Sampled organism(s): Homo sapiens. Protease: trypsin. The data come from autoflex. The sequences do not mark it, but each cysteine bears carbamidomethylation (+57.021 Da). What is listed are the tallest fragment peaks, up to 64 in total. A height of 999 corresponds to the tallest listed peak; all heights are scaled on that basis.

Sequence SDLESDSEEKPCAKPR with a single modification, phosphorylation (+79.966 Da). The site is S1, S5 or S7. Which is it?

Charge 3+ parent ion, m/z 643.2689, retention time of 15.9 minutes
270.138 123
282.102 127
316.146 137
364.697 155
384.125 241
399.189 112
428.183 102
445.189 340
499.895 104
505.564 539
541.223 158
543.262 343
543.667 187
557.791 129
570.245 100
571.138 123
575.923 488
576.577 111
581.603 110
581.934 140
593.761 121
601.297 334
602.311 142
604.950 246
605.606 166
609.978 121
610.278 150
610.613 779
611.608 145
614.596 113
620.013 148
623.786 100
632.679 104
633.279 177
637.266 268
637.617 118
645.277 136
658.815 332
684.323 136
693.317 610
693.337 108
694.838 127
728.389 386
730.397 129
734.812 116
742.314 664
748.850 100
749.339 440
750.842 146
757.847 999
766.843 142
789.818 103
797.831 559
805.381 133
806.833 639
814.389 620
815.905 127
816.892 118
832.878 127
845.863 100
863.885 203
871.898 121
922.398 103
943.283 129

With the modification on S5 there is a fit to y10 2+ at 601.297 and y11 2+ at 658.815; with it on S7 there is not. It is S5, and not S1, that fits b4 at 445.189, y12 2+ at 742.314 and y13 2+ at 806.833. Localized to S5: SDLES[Phospho]DSEEKPCAKPR.

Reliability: 0.95
Explained peaks:
mz,ion
728.389,y6
364.697,y6 2+
557.791,y9 2+
601.297,y10 2+
658.815,y11 2+
742.314,y12 2+
806.833,y13 2+
575.923,y14 3+
316.146,b3
445.189,b4
943.283,b8
693.337,y12-H3PO4 2+
757.847,y13-H3PO4 2+
797.831,y13-H2O 2+
814.389,y14-H3PO4 2+
871.898,y15-H3PO4 2+
610.613,parent-H3PO4 3+
637.266,parent-H2O 3+